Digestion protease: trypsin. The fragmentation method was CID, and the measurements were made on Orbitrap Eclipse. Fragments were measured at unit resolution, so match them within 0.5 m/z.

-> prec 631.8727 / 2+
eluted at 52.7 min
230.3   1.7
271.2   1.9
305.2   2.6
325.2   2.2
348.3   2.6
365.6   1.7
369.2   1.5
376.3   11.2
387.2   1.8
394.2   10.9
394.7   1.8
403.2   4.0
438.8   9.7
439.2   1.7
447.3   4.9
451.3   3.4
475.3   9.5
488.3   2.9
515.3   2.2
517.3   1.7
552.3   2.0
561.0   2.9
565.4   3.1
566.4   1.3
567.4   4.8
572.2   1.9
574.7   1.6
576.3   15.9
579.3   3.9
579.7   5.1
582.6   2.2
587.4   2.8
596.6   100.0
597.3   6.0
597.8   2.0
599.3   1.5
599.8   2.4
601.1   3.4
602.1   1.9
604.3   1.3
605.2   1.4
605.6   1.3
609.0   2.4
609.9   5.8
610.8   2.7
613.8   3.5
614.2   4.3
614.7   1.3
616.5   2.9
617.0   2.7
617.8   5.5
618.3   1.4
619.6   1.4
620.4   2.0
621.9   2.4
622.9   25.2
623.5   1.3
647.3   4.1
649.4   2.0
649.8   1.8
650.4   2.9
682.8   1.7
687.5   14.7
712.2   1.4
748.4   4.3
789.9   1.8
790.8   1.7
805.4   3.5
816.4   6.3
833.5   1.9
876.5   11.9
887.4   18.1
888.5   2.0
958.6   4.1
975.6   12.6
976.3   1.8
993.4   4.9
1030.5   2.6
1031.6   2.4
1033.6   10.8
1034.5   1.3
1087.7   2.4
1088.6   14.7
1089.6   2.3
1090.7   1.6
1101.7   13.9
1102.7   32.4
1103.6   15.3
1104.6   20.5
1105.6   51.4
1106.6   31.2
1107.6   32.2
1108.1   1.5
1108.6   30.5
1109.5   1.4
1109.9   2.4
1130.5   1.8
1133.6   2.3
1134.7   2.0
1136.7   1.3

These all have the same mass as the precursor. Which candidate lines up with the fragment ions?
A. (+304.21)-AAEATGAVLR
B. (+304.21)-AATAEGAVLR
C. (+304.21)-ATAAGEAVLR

A, that is, (+304.21)-AAEATGAVLR.

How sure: 99%
Fragment annotation:
348.3  a1
376.3  b1
447.3  b2
515.3  y5
576.3  b3
622.9  parent-H2O^2
647.3  b4
687.5  y7
748.4  b5
805.4  b6
816.4  y8
876.5  b7
887.4  y9
888.5  y9 iso1
975.6  b8
1088.6  b9
1089.6  b9 iso1